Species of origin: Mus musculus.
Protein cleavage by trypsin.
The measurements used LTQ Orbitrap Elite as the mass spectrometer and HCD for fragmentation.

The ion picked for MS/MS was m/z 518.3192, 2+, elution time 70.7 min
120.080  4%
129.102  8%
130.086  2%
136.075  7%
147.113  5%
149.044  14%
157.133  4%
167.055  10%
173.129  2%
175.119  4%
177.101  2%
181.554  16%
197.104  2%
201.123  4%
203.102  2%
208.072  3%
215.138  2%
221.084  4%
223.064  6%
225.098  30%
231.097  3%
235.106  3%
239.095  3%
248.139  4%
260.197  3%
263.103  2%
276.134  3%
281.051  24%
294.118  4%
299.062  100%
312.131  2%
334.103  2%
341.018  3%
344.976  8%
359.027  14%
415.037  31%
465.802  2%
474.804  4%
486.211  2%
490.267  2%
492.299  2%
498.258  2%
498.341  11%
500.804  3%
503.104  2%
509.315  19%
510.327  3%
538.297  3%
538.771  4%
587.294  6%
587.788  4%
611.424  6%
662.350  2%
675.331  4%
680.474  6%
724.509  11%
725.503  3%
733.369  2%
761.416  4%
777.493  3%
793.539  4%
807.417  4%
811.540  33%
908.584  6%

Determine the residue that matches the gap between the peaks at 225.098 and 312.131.
They sit 87.033 apart, and that matches serine (S) (residue mass 87.032).

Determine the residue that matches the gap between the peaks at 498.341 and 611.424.
The residue mass of leucine or isoleucine (L/I) is 113.084, which matches the gap of 113.083.

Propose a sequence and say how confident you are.
- SHSLLPIIR	99%

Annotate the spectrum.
[(175.119, "y1"), (197.104, "a2"), (225.098, "b2"), (294.118, "b3-H2O"), (312.131, "b3"), (465.802, "y8-H2O^2"), (474.804, "y8^2"), (498.341, "y4"), (509.315, "precursor-H2O^2"), (538.297, "b5"), (611.424, "y5"), (724.509, "y6"), (811.540, "y7")]

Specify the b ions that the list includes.
b2, b3 and b5.

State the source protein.
Trifunctional purine biosynthetic protein adenosine-3 (Gart, Q64737), residues 663 to 671.

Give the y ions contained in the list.
y1, y4, y5, y6, y7 and y8.

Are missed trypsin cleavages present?
The peptide contains none.